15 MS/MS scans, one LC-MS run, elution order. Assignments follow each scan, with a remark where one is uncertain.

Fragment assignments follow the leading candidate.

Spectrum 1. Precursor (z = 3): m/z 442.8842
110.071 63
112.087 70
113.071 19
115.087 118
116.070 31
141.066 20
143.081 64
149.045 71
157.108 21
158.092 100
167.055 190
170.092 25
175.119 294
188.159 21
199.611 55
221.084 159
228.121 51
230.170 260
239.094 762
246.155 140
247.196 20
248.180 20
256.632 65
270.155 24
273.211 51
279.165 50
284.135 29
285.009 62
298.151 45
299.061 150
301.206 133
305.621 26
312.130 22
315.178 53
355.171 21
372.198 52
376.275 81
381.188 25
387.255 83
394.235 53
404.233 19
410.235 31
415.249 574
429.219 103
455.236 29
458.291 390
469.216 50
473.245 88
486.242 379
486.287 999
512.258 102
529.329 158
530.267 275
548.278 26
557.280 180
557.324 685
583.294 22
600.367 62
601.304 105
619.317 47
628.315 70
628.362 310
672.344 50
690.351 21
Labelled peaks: y1 +R = 175.119; y2 +A = 246.155; b1 +[+229.1629]-A = 301.206; b2 +N = 415.249; b3 +A = 486.287; b4 +A = 557.324; b5 +A = 628.362; y1-H2O = 157.108; y1-NH3 = 158.092; y3-H3PO4 = 315.178; y5-H3PO4 = 473.245; y6-H3PO4 = 530.267; y6-H2O(2+) = 305.621; y7-H3PO4 = 601.304; y8-H3PO4 = 672.344; a1 = 273.211; a2 = 387.255; a3 = 458.291; a4 = 529.329; a5 = 600.367; int AA-CO = 115.087; int AA = 143.081; immonium R-NH3 = 112.087; intact tag = 230.170
Ranked matches:
#1 [+229.1629]-ANAAAAGGTS[+79.9663]AR (tentative, 60%)
#2 [+229.1629]-ANAAAAGGT[+79.9663]SAR (tentative, 40%)
Same sequence; the site is what is uncertain.
Protein: Uncharacterized protein (CHLRE_11g475600v5, A0A2K3D8B9) | Organism: Chlamydomonas reinhardtii

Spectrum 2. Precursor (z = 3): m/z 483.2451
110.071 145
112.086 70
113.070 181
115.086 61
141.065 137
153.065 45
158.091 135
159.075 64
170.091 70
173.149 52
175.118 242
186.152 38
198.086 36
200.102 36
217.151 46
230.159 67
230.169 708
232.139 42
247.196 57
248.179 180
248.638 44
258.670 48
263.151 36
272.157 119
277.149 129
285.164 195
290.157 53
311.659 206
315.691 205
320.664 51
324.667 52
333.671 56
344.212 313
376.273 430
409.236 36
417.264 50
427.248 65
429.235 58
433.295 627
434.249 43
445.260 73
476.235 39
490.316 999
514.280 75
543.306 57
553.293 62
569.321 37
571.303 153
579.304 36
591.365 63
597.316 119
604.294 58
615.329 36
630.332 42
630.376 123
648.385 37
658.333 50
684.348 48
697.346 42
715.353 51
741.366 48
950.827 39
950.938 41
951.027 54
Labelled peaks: y1 +K[+229.1629] = 376.273; y2 +G = 433.295; y2(2+) = 217.151; y3 +G = 490.316; y4 +T = 591.365; y5 +G = 648.385; b1 +[+229.1629]-N = 344.212; b2 +T = 445.260; y5-H2O = 630.376; y5-H2O(2+) = 315.691; b2-H2O = 427.248; b3-H3PO4 = 514.280; b4-H3PO4 = 615.329; a2 = 417.264; int GT-H2O = 141.065; int GT = 159.075; intact tag = 230.169
Ranked matches:
#1 [+229.1629]-NTS[+79.9663]TSGTGGK[+229.1629] (tentative, 55%)
#2 [+229.1629]-NTSTS[+79.9663]GTGGK[+229.1629] (doubtful, 20%)
#3 [+229.1629]-NTST[+79.9663]SGTGGK[+229.1629] (doubtful, 15%)
Same sequence; the site is what is uncertain.
Protein: Uncharacterized protein (CHLRE_07g338200v5, A0A2K3DKC5) | Organism: Chlamydomonas reinhardtii

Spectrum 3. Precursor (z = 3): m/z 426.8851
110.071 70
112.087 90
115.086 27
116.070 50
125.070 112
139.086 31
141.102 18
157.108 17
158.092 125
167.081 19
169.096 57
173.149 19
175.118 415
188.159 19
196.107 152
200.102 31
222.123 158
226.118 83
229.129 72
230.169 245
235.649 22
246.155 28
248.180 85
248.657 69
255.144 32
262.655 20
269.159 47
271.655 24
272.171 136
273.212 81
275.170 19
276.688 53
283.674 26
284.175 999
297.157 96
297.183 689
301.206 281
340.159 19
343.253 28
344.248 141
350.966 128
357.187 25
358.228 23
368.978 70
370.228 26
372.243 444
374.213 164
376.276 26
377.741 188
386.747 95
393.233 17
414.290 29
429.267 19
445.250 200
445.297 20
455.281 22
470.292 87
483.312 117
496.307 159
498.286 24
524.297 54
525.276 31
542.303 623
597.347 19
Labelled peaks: y1 +R = 175.118; y2 +A = 246.155; y4 +GA = 374.213; y5 +A = 445.250; y6 +P = 542.303; y6(2+) = 271.655; b1 +[+229.1629]-A = 301.206; b2 +A = 372.243; y1-H2O = 157.108; y1-NH3 = 158.092; y2-NH3 = 229.129; y4-NH3 = 357.187; y6-NH3 = 525.276; b3-H2O = 455.281; a1 = 273.212; a2 = 344.248; a3 = 445.297; int AGA = 200.102; int PAG = 226.118; int PAGA = 297.157; immonium R-NH3 = 112.087; intact tag = 230.169
Ranked matches:
#1 [+229.1629]-AATS[+79.9663]PPAGAAR (fairly confident, 90%)
#2 [+229.1629]-AAT[+79.9663]SPPAGAAR (doubtful, 5%)
Same sequence; the site is what is uncertain.
PTMs: a TMT 6/10/11-plex tag on the N-terminus and phosphorylation on S4 | Order not fixed by the main ion series: T3-P5, G8-A9

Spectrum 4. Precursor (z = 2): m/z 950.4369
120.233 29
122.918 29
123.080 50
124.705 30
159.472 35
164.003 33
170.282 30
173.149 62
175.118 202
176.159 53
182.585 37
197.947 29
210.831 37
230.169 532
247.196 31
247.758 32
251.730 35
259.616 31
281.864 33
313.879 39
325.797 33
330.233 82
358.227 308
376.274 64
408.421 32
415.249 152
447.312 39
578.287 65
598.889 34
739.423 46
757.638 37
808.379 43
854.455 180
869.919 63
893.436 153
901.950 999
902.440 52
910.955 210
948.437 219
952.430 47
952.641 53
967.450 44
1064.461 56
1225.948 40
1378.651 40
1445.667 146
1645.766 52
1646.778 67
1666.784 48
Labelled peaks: y1 +R = 175.118; y6 = 578.287; y8 +TE = 808.379; b1 +[+229.1629]-Q = 358.227; b2 +G = 415.249; b5 +PNL = 739.423; b6 +D = 854.455; y10-H3PO4 = 948.437; a1 = 330.233; intact tag = 230.169
Ranked matches:
#1 [+229.1629]-QGPNLDAS[+79.9663]TEGTSSAR (fairly confident, 85%)
PTMs: a TMT 6/10/11-plex tag on the N-terminus and phosphorylation on S8 | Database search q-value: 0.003 | Protein: Ion transport domain-containing protein (CHLRE_07g330400v5, A0A2K3DJW6) | Organism: Chlamydomonas reinhardtii | Order not fixed by the main ion series: P3-L5, A7-S8, T9-E10, G11-A15

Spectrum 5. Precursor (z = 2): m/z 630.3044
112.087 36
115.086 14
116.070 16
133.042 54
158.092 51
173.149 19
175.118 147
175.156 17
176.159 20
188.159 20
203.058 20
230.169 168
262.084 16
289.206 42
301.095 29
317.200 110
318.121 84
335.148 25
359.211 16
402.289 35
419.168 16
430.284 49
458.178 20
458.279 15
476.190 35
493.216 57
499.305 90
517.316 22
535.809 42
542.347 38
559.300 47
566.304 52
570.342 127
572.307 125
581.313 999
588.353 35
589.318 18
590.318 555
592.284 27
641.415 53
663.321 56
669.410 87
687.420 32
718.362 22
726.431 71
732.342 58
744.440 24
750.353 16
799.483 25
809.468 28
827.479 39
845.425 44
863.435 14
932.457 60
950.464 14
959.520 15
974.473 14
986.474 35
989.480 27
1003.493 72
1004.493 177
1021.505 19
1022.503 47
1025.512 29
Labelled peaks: y1 +R = 175.118; y2 +C[+57.0215] = 335.148; y4 +GT = 493.216; y5 +V = 592.284; y6 +A = 663.321; b1 +[+229.1629]-S = 317.200; b2 +L = 430.284; y1-NH3 = 158.092; y2-NH3 = 318.121; y3-NH3 = 419.168; y4-NH3 = 476.190; y7-H3PO4 = 732.342; y8-H3PO4 = 845.425; b3-H3PO4 = 499.305; b4-H3PO4 = 570.342; b5-H3PO4 = 669.410; b6-H3PO4 = 726.431; b7-H3PO4 = 827.479; a1 = 289.206; a2 = 402.289; parent-H3PO4(2+) = 581.313; int TC[+57.0215] = 262.084; immonium R-NH3 = 112.087; immonium C(cam) = 133.042; intact tag = 230.169
Ranked matches:
#1 [+229.1629]-SLS[+79.9663]AVGTC[+57.0215]R (confident, 99%)
PTMs: a TMT 6/10/11-plex tag on the N-terminus, phosphorylation on S3 and carbamidomethylation on C8 | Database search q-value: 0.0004 | Protein: EF-hand domain-containing protein (CHLRE_01g051050v5, A8HNF2) | Organism: Chlamydomonas reinhardtii | Order not fixed by the main ion series: G6-T7

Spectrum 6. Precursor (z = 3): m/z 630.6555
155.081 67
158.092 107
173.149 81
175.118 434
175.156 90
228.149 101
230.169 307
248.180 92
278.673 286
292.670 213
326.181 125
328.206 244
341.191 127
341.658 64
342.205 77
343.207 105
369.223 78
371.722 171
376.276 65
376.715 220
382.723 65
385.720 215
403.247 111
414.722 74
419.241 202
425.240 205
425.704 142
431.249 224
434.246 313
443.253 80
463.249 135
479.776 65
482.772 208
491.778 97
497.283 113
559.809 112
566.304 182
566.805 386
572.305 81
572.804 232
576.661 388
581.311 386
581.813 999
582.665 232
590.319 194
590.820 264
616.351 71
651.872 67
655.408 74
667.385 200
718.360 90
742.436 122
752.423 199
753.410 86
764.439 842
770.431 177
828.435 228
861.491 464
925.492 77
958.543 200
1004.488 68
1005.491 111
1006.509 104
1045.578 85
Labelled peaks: y1 +R = 175.118; y3 +PA = 343.207; y8 = 828.435; y8(2+) = 414.722; y9 +P = 925.492; y9(2+) = 463.249; b3(2+) +[+229.1629]-S[+79.9663]RE = 341.658; y1-NH3 = 158.092; y3-NH3 = 326.181; y5-CH4SO = 497.283; y7-CH4SO = 667.385; y8-CH4SO = 764.439; y8-CH4SO(2+) = 382.723; y9-CH4SO = 861.491; y9-CH4SO(2+) = 431.249; y10-CH4SO = 958.543; y11-CH4SO = 1045.578; b2-H3PO4(2+) = 228.149; b3-H3PO4(2+) = 292.670; b4-H3PO4(2+) = 342.205; b5-H3PO4 = 770.431; b5-H3PO4(2+) = 385.720; b5-H2O(2+) = 425.704; b6-H3PO4(2+) = 434.246; b7-H3PO4(2+) = 482.772; b9-H3PO4(2+) = 559.809; b10-H3PO4(2+) = 616.351; b11-H3PO4(2+) = 651.872; intact tag = 230.169
Ranked matches:
#1 [+229.1629]-S[+79.9663]REVSPPPGLAM[+15.9949]PAR (confident, 99%)
PTMs: a TMT 6/10/11-plex tag on the N-terminus, phosphorylation on S1 and oxidation on M12 | Protein: Cyclic nucleotide-binding domain-containing protein (CHLRE_02g093850v5, A0A2K3E1G8) | Organism: Chlamydomonas reinhardtii | Order not fixed by the main ion series: S1-E3, V4-P6, P8-M12, P13-A14

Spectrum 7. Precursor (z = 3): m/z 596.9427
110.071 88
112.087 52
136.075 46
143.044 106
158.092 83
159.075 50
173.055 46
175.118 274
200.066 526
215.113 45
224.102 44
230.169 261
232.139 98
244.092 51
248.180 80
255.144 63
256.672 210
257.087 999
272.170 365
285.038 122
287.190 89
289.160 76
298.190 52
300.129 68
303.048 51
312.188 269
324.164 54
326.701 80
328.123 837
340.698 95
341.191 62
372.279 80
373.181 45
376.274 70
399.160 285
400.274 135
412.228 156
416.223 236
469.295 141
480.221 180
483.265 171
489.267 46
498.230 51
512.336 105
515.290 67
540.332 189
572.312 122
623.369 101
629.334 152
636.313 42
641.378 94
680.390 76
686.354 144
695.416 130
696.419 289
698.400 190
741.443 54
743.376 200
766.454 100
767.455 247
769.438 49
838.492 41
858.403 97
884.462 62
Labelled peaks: y1 +R = 175.118; y2 +G = 232.139; y4 +TM[+15.9949] = 480.221; y6 +GV = 636.313; b1 +[+229.1629]-G = 287.190; b2 +L = 400.274; y1-NH3 = 158.092; y2-NH3 = 215.113; y4-CH4SO = 416.223; y5-CH4SO = 515.290; y6-CH4SO = 572.312; y7-CH4SO = 629.334; y8-CH4SO = 686.354; y9-CH4SO = 743.376; y10-CH4SO = 858.403; b3-H3PO4 = 469.295; b4-H3PO4 = 540.332; b5-H3PO4 = 641.378; b6-H3PO4 = 698.400; b7-H3PO4 = 769.438; b8-H3PO4 = 884.462; a2 = 372.279; immonium R-NH3 = 112.087; intact tag = 230.169
Ranked matches:
#1 [+229.1629]-GLS[+79.9663]ATGADGGGGVTM[+15.9949]GR (fairly confident, 90%)
#2 [+229.1629]-GLSAT[+79.9663]GADGGGGVTM[+15.9949]GR (doubtful, 5%)
Same sequence; the site is what is uncertain.
PTMs: a TMT 6/10/11-plex tag on the N-terminus, phosphorylation on S3 and oxidation on M15 | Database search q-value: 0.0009 | Protein: Kinesin motor domain-containing protein (CHLRE_10g424300v5, A0A2K3D9E0) | Organism: Chlamydomonas reinhardtii | Order not fixed by the main ion series: S3-G11, G12-V13, T14-M15

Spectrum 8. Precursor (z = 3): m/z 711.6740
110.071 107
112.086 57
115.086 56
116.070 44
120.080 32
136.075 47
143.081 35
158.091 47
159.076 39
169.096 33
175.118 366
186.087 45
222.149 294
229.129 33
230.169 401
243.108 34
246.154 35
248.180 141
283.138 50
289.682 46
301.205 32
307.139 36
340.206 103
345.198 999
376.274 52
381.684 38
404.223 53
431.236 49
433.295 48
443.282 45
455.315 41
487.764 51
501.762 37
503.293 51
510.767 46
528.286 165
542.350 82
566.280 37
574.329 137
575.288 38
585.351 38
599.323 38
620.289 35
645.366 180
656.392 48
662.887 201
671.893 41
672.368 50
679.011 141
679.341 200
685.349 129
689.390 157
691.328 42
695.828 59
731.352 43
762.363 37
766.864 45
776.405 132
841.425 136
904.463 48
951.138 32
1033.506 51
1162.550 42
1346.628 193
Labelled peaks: y1 +R = 175.118; y2 +A = 246.154; y4 +SA = 404.223; y5 +V = 503.293; y6 +A = 574.329; y7 +A = 645.366; y8 +M = 776.405; y9 +Q = 904.463; y10 +E = 1033.506; y11 +E = 1162.550; y13 +PS = 1346.628; b2(2+) +[+229.1629]-GR = 222.149; y1-NH3 = 158.091; y2-NH3 = 229.129; b4-H3PO4 = 689.390; b4-H3PO4(2+) = 345.198; b7-H3PO4(2+) = 501.762; b8-H3PO4(2+) = 566.280; b10-H3PO4(2+) = 695.828; b11-H3PO4(2+) = 731.352; b12-H3PO4(2+) = 766.864; parent-H3PO4(3+) = 679.011; int AA-CO = 115.086; int AA = 143.081; int SA = 159.076; immonium R-NH3 = 112.086; immonium Y = 136.075; intact tag = 230.169; parent-H3PO4(3+) 13C = 679.341
Ranked matches:
#1 [+229.1629]-GRYT[+79.9663]PSEEQMAAVSAAR (confident, 99%)
PTMs: a TMT 6/10/11-plex tag on the N-terminus and phosphorylation on T4 | Protein: Centrosomal protein of 104 kDa (CHLRE_10g431150v5, A0A2K3D9W0) | Organism: Chlamydomonas reinhardtii | Order not fixed by the main ion series: G1-R2, Y3-T4, P5-S6, S14-A15

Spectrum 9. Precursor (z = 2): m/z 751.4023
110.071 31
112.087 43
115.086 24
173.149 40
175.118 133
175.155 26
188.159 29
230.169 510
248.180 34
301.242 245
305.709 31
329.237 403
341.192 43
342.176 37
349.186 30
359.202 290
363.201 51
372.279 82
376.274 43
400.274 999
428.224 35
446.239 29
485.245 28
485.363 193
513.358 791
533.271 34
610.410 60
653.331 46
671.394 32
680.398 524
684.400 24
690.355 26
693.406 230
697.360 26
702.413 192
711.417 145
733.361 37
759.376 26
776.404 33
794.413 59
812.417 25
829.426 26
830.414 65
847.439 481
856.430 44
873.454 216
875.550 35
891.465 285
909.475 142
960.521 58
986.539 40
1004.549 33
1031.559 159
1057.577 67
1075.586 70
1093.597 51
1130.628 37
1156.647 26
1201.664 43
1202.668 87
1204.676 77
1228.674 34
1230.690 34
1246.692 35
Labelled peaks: y1 +R = 175.118; y3 +PS = 359.202; b1 +[+229.1629]-V = 329.237; b2 +A = 400.274; b3 +L = 513.358; b4 +P = 610.410; b7 +PPA = 875.550; y3-H2O = 341.192; y3-NH3 = 342.176; y4-H3PO4 = 428.224; y7-H3PO4 = 697.360; y7-H3PO4(2+) = 349.186; y8-H3PO4 = 794.413; y9-H3PO4 = 891.465; y9-H3PO4(2+) = 446.239; y10-H3PO4 = 1004.549; y11-H3PO4 = 1075.586; a1 = 301.242; a2 = 372.279; a3 = 485.363; parent-H3PO4(2+) = 702.413; int PPPA = 363.201; immonium R-NH3 = 112.087; intact tag = 230.169
Ranked matches:
#1 [+229.1629]-VALPPPATS[+79.9663]PSR (fairly confident, 90%)
#2 [+229.1629]-VALPPPAT[+79.9663]SPSR (doubtful, 10%)
Same sequence; the site is what is uncertain.
PTMs: a TMT 6/10/11-plex tag on the N-terminus and phosphorylation on S9 | Protein: Ion transport domain-containing protein (CHLRE_02g112200v5, A0A2K3E314) | Organism: Chlamydomonas reinhardtii | Order not fixed by the main ion series: P5-A7, T8-S9, P10-S11

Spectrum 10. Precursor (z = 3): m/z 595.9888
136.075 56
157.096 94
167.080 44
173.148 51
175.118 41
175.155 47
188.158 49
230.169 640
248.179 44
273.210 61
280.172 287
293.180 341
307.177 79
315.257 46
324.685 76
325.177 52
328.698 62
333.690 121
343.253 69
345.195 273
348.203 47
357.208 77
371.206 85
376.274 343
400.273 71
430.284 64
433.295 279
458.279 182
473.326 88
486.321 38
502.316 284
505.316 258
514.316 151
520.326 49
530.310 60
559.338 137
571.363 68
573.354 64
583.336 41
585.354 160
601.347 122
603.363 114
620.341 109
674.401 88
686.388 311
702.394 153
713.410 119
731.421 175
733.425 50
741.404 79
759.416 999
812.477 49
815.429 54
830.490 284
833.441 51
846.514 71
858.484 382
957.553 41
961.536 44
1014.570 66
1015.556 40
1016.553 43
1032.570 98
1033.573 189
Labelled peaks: y1 +K[+229.1629] = 376.274; y2 +G = 433.295; y3 +S = 520.326; b1 +[+229.1629]-L = 343.253; b2 +G = 400.273; b3 +N = 514.316; b4 +S = 601.347; b5 +T = 702.394; b6 +G = 759.416; b7 +V = 858.484; b8 +V = 957.553; b9 +G = 1014.570; y3-H2O = 502.316; y4-H3PO4 = 603.363; y5-H3PO4 = 674.401; y6-H3PO4 = 731.421; y7-H3PO4 = 830.490; b4-H2O = 583.336; b6-H2O = 741.404; a1 = 315.257; a3 = 486.321; a4 = 573.354; int GV = 157.096; intact tag = 230.169
Ranked matches:
#1 [+229.1629]-LGNSTGVVGAT[+79.9663]SGK[+229.1629] (tentative, 60%)
#2 [+229.1629]-LGNSTGVVGATS[+79.9663]GK[+229.1629] (tentative, 40%)
Same sequence; the site is what is uncertain.

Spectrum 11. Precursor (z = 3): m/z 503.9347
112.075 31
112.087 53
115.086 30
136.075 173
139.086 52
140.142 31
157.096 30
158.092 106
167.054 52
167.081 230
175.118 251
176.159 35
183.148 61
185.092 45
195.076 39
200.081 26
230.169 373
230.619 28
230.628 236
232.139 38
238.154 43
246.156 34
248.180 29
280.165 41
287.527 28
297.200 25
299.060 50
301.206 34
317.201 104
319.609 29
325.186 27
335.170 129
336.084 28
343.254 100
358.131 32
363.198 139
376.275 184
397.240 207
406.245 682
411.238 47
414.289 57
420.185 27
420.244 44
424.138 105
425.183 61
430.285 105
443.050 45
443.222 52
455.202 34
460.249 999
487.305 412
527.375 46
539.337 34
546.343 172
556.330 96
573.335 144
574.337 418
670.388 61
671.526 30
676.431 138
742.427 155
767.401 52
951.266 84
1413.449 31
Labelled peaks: y1 +R = 175.118; y3 +ST = 363.198; y4 +P = 460.249; y4(2+) = 230.628; y5 +L = 573.335; y6 +P = 670.388; b1 +[+229.1629]-S = 317.201; b2 +L = 430.285; b3 +G = 487.305; b4 +S = 574.337; y1-NH3 = 158.092; y4-NH3 = 443.222; b4-H2O = 556.330; b6-H3PO4 = 742.427; a4 = 546.343; int PS-CO = 157.096; int PS-H2O = 167.081; int PS = 185.092; immonium R-NH3 = 112.087; intact tag = 230.169
Ranked matches:
#1 [+229.1629]-SLGSVS[+79.9663]PLPSTR (confident, 99%)
PTMs: a TMT 6/10/11-plex tag on the N-terminus and phosphorylation on S6 | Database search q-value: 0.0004 | Protein: TmcB/TmcC TPR repeats domain-containing protein (CHLRE_01g003950v5, A0A2K3E4X2) | Organism: Chlamydomonas reinhardtii | Order not fixed by the main ion series: V5-S6, S10-T11

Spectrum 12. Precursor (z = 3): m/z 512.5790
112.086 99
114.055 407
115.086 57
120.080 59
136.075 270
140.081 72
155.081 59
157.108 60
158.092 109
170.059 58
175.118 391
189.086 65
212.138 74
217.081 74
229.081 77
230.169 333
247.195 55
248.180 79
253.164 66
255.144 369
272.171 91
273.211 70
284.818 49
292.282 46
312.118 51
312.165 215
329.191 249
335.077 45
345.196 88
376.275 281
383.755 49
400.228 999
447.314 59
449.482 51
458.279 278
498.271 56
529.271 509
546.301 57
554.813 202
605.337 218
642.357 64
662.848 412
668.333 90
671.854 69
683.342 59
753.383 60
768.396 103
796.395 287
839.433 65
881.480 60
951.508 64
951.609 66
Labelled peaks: y1 +R = 175.118; y2 +P = 272.171; y3 +G = 329.191; y4 +A = 400.228; y5 +E = 529.271; y6 +L = 642.357; b1 +[+42.0106]-A = 114.055; b2 +D = 229.081; y1-H2O = 157.108; y1-NH3 = 158.092; y2-NH3 = 255.144; y3-NH3 = 312.165; y7-NH3 = 753.383; y8-H3PO4 = 839.433; y9-H3PO4(2+) = 498.271; y10-H3PO4(2+) = 554.813; y11-H3PO4(2+) = 605.337; y12-H3PO4(2+) = 662.848; b3-H2O = 312.118; b6-H3PO4 = 668.333; b7-H3PO4 = 796.395; int GP = 155.081; int DT-CO = 189.086; int DT = 217.081; immonium R-NH3 = 112.086
Ranked matches:
#1 [+42.0106]-ADTLRS[+79.9663]QLEAGPR (confident, 99%)
PTMs: acetylation on the N-terminus and phosphorylation on S6 | Protein: Inner-arm dynein f/I1 light chain (MOT7, A0A2K3E783) | Organism: Chlamydomonas reinhardtii | Order not fixed by the main ion series: T3-Q7

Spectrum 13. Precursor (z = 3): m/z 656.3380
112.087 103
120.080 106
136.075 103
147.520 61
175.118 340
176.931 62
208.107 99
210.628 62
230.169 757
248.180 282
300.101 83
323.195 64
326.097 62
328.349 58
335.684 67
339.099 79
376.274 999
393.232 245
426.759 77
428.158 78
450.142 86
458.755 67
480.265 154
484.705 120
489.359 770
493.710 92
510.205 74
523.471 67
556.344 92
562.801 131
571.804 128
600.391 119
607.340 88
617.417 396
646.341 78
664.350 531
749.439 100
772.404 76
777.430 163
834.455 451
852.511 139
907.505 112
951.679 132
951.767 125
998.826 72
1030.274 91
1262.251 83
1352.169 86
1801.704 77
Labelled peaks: y1 +K[+229.1629] = 376.274; y2 +L = 489.359; y3 +Q = 617.417; b1 +[+229.1629]-Y = 393.232; b2 +S = 480.265; b4 +PS = 664.350; b5 +L = 777.430; b6 +G = 834.455; y3-NH3 = 600.391; b4-H2O = 646.341; a5 = 749.439; immonium Y = 136.075; intact tag = 230.169
Ranked matches:
#1 [+229.1629]-YSPSLGTT[+79.9663]SM[+15.9949]QLK[+229.1629] (tentative, 50%)
#2 [+229.1629]-YSPSLGTTS[+79.9663]M[+15.9949]QLK[+229.1629] (tentative, 40%)
#3 [+229.1629]-YSPSLGT[+79.9663]TSM[+15.9949]QLK[+229.1629] (doubtful, 10%)
Same sequence; the site is what is uncertain.
Protein: Calmodulin (CHLRE_01g003524v5, A0A2K3E512) | Organism: Chlamydomonas reinhardtii

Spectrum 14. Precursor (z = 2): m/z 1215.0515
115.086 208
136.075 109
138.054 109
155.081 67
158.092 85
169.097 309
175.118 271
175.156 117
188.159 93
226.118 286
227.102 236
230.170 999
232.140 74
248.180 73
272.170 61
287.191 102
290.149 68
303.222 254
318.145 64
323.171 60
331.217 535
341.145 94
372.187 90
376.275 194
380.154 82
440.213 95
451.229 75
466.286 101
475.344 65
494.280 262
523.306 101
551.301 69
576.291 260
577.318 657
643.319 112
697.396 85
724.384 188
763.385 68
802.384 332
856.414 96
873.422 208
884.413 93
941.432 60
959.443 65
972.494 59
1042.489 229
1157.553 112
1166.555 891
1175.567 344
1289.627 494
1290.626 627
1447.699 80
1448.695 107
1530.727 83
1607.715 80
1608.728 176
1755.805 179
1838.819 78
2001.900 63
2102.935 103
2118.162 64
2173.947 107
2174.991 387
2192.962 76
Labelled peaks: y1 +R = 175.118; y2 +G = 232.140; y5 +NVM = 576.291; y7 +PE = 802.384; y8 +A = 873.422; y9 +V = 972.494; y12 +PGY = 1289.627; y14 +GT = 1447.699; y15 +C[+57.0215] = 1607.715; b1 +[+229.1629]-T = 331.217; b2 +Y = 494.280; y1-NH3 = 158.092; b3-H3PO4 = 577.318; b4-H3PO4 = 724.384; b5-H3PO4 = 884.413; b6-H3PO4 = 941.432; b7-H3PO4 = 1042.489; a1 = 303.222; a2 = 466.286; int PG = 155.081; int AP = 169.097; int PE = 227.102; int PGY = 318.145; int PEN = 341.145; int PENV = 440.213; immonium Y = 136.075; intact tag = 230.170; y12 13C = 1290.626; y14 13C = 1448.695
Ranked matches:
#1 [+229.1629]-TYT[+79.9663]FC[+57.0215]GTPGYVAPENVMGR (confident, 99%)
PTMs: a TMT 6/10/11-plex tag on the N-terminus, phosphorylation on T3 and carbamidomethylation on C5 | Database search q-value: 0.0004 | Protein: cGMP-dependent protein kinase (CHLRE_12g493250v5, A8JDQ7) | Organism: Chlamydomonas reinhardtii | Order not fixed by the main ion series: T3-F4, G6-T7, P8-Y10, P13-E14, N15-M17

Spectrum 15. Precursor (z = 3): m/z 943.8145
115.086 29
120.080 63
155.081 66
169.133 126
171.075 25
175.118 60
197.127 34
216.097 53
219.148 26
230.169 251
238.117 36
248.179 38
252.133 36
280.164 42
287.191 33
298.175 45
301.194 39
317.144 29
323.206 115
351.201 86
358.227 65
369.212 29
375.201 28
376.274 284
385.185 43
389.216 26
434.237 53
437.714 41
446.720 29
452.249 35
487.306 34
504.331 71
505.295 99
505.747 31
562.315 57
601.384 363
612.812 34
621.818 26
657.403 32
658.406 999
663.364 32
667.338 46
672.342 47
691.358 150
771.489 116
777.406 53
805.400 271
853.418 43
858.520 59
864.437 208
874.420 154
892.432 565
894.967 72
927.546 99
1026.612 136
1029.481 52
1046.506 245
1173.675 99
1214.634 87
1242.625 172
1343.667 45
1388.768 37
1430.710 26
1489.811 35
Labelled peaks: y1 +K[+229.1629] = 376.274; y2 +Q = 504.331; y3 +P = 601.384; y3(2+) = 301.194; y4 +G = 658.406; y5 +I = 771.489; y6 +S = 858.520; b1 +[+229.1629]-G = 287.191; b2 +A = 358.227; b3 +F = 505.295; b4 +G = 562.315; b5 +E = 691.358; b6 +N = 805.400; b7 +S = 892.432; b9 +PG = 1046.506; b11 +PV = 1242.625; b12 +T = 1343.667; b13 +S = 1430.710; y2-NH3 = 487.306; y7-H3PO4 = 927.546; y8-H3PO4 = 1026.612; y9-H3PO4 = 1173.675; y11-H3PO4 = 1388.768; y12-H3PO4 = 1489.811; b7-H2O = 874.420; b9-NH3 = 1029.481; a5 = 663.364; a6 = 777.406; a7 = 864.437; a11 = 1214.634; int PG = 155.081; int PV-CO = 169.133; int PV = 197.127; int SQ = 216.097; int PGP = 252.133; int PVT-H2O = 280.164; int PVT = 298.175; int TSQ = 317.144; int PGPV = 351.201; int QFV = 375.201; int PGPVT = 452.249; immonium F = 120.080; intact tag = 230.169
Ranked matches:
#1 [+229.1629]-GAFGENSPGPVTSQFVS[+79.9663]SIGPQK[+229.1629] (confident, 98%)
PTMs: a TMT 6/10/11-plex tag on the N-terminus, phosphorylation on S17 and a TMT 6/10/11-plex tag on K23 | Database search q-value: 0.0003 | Protein: Uncharacterized protein (CHLRE_06g261900v5, A8HXB8) | Organism: Chlamydomonas reinhardtii | Order not fixed by the main ion series: P8-G9, P10-V11, Q14-S17

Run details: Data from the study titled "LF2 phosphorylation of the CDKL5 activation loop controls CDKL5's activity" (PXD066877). Derived from Chlamydomonas reinhardtii. Experimental condition: method: TMT 6-plex, Q Exactive Plus. Enzyme: trypsin. Fragmentation | HCD.